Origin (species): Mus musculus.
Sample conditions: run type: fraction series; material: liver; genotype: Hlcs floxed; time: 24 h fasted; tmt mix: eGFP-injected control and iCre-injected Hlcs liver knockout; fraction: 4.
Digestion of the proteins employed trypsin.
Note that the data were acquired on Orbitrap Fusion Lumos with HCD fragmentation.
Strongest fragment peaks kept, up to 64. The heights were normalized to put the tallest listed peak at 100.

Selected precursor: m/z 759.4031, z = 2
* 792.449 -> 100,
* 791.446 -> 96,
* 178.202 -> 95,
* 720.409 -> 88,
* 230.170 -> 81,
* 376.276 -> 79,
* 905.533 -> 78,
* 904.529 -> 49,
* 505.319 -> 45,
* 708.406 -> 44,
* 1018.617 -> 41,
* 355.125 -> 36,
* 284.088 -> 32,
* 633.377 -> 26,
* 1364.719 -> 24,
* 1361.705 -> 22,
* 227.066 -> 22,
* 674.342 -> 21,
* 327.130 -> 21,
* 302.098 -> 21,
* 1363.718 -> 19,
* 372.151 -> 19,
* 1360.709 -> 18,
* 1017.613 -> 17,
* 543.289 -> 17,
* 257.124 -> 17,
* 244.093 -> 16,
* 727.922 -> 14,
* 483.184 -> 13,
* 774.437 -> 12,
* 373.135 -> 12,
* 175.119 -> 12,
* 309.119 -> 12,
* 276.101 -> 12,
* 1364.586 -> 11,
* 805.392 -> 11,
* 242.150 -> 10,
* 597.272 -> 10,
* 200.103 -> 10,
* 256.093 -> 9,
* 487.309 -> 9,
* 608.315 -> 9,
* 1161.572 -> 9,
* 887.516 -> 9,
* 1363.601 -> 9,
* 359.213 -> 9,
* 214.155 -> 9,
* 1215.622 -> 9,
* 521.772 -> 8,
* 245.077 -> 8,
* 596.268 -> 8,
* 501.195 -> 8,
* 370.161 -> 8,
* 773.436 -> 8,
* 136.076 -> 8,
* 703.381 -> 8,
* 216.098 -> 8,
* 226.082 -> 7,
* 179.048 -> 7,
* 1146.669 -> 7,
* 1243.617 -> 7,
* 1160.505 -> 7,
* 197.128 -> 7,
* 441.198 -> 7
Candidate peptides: {"EDGAQLLASQEK(tmt)": 0.99}
Precursor mass error: -1.3 ppm; Share of listed intensity explained: 51%; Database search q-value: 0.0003; Organism: Mus musculus; Observed mass: 1516.792 Da; Stretches of unproven order: E1-D2
Ion assignments: 200.103 is internal-AQ | 214.155 is internal-QL-CO | 216.098 is internal-SQ | 227.066 is b2-H2O | 230.170 is whole tag | 242.150 is internal-QL | 244.093 is internal-DGA | 245.077 is b2 | 257.124 is internal-GAQ | 284.088 is b3-H2O | 302.098 is b3 | 355.125 is b4-H2O | 372.151 is internal-DGAQ | 373.135 is b4 | 376.276 is y1 | 483.184 is b5-H2O | 487.309 is y2-H2O | 501.195 is b5 | 505.319 is y2 | 596.268 is b6-H2O | 633.377 is y3 | 703.381 is y4-NH3 | 720.409 is y4 | 773.436 is y5-H2O | 791.446 is y5 | 904.529 is y6 | 1017.613 is y7